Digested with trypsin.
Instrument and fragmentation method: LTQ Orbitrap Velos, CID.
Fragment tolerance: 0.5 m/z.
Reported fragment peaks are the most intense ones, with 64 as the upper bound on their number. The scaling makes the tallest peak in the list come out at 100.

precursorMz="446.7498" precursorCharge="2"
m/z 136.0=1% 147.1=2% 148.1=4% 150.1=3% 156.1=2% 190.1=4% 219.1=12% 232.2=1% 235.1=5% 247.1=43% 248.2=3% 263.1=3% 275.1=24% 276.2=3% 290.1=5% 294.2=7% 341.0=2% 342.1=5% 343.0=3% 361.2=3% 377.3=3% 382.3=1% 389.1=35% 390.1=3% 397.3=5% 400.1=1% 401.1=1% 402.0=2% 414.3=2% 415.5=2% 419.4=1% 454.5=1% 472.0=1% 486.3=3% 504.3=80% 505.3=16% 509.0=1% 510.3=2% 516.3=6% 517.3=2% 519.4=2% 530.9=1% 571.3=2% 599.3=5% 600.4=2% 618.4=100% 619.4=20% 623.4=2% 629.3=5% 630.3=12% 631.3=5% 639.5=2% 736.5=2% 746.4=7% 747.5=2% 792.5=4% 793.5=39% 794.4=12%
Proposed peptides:
1. FNNKLEK | 35%
2. FNKNLEK | 10%
3. M[+15.9949]LKDNKK | 10%
Assignments, taking the likeliest candidate:
147.1: y1
389.1: y3
390.1: y3 13C
486.3: b4-H2O
504.3: b4
505.3: b4 13C
599.3: b5-H2O
746.4: b6
747.5: b6 13C